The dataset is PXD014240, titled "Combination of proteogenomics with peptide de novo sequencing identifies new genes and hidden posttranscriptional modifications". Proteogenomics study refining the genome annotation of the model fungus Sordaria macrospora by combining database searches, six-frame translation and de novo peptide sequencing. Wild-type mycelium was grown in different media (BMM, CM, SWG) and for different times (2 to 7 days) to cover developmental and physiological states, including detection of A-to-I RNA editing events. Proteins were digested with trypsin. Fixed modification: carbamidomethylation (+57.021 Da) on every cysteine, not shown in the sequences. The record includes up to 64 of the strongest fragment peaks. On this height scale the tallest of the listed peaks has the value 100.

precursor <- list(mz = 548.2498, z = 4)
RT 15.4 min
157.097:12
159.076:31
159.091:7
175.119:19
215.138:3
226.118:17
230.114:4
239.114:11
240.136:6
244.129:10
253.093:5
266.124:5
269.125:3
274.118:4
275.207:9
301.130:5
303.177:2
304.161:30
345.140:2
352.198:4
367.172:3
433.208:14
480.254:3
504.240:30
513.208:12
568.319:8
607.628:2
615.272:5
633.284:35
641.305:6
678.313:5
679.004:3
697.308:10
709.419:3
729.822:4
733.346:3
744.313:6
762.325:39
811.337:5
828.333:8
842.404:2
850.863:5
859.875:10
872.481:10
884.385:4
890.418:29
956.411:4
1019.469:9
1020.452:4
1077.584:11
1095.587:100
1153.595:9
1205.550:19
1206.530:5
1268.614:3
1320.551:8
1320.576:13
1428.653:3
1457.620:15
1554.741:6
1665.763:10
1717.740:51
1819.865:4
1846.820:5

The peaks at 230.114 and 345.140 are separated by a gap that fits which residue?
Subtraction gives 115.026, which matches the residue mass of aspartate (D) (115.027).

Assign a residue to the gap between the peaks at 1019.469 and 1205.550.
A residue mass of 186.079, that of tryptophan (W), matches the observed gap of 186.081.

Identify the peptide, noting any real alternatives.
TGADKPYHDWEKEEAEER
Probability: 99%

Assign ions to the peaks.
1717.740: y13; 762.325: y6; 633.284: y5; 159.076: b2; 504.240: y4; 304.161: y2; 890.418: y7; 1205.550: y9; 175.119: y1; 1457.620: y11; 433.208: y3; 1320.576: y10; 513.208: int PYHD; 244.129: int DK; 1019.469: y8; 828.333: int PYHDWE; 159.091: Imm-W; 744.313: y6-H2O; 253.093: int HD; 615.272: y5-H2O; 850.863: y13-NH3^2+; 301.130: int YH; 230.114: b3; 1428.653: b12; 733.346: b7; 345.140: b4
Looks chimeric with: GVITHQGASADSGHYTAYVKK/4 at m/z 548.28, with 157.097: b2; 275.207: y2; 709.419: y6; 872.481: y7; 1153.595: y10; 1819.865: y17